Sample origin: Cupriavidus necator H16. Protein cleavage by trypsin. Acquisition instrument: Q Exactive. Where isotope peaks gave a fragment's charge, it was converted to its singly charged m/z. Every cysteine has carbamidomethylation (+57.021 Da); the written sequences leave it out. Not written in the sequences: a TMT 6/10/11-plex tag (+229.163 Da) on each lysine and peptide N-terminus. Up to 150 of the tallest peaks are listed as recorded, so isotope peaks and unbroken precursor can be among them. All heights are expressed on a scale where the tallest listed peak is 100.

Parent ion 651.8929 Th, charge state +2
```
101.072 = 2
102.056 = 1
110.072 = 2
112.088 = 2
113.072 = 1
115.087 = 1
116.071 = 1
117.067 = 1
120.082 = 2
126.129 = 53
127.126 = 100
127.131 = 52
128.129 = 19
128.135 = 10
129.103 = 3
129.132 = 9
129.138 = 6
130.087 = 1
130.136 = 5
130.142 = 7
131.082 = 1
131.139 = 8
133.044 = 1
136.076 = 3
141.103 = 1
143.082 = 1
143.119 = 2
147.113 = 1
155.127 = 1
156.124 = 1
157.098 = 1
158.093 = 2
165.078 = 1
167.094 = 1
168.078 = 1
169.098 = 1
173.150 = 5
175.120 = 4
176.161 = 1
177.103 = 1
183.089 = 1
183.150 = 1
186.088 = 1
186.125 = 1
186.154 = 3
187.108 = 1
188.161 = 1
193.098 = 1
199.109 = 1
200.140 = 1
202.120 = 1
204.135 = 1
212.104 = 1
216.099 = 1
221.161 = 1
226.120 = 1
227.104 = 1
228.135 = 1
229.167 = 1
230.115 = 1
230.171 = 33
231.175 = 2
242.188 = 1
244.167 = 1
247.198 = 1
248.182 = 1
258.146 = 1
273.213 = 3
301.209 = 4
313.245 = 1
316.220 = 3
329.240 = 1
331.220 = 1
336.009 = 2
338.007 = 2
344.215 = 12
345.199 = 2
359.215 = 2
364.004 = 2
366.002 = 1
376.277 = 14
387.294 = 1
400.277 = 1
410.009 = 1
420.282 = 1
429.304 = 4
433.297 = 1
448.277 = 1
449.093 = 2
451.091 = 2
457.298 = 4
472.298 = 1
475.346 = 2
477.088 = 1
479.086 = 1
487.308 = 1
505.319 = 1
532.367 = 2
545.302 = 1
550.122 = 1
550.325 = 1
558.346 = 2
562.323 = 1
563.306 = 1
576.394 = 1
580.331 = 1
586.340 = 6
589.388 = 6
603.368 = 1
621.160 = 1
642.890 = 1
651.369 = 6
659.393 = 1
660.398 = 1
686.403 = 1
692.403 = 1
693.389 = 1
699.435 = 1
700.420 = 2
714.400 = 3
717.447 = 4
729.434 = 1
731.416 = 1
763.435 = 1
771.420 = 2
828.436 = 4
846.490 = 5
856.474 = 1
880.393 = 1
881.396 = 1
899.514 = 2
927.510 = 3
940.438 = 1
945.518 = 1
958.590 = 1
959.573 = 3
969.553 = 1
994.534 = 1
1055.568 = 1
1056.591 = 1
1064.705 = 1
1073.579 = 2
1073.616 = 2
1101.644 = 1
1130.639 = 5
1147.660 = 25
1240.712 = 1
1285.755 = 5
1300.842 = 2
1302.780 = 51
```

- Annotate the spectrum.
  376.277 → y1+ +K
475.346 → y2+ +V
532.367 → y3+ +G
589.388 → y4+ +G
717.447 → y5+ +Q
846.490 → y6+ +E
959.573 → y7+ +I
344.215 → b1+ +N
457.298 → b2+ +I
586.340 → b3+ +E
714.400 → b4+ +Q
771.420 → b5+ +G
828.436 → b6+ +G
927.510 → b7+ +V
700.420 → y5-NH3+
316.220 → a1+
429.304 → a2+
558.346 → a3+
686.403 → a4+
899.514 → a7+
642.890 → parent-H2O++
1302.780 → parent+
101.072 → imm(Q)
102.056 → imm(E)
230.171 → intact tag
126.129 → reporter
127.126 → reporter
127.131 → reporter
128.129 → reporter
128.135 → reporter
129.132 → reporter
129.138 → reporter
130.136 → reporter
130.142 → reporter
131.139 → reporter
231.175 → intact tag 13C

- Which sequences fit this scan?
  {"NIEQGGVK": "near certain"}

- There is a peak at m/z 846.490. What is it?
  The signal at m/z 846.490 is annotated y6+: the last 6 residues (EQGGVK), charge 1+.

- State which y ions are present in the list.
  y1, y2, y3, y4, y5, y6 and y7.

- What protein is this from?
  Tyrosine--tRNA ligase (tyrS, Q0KED1), residues 373 to 380.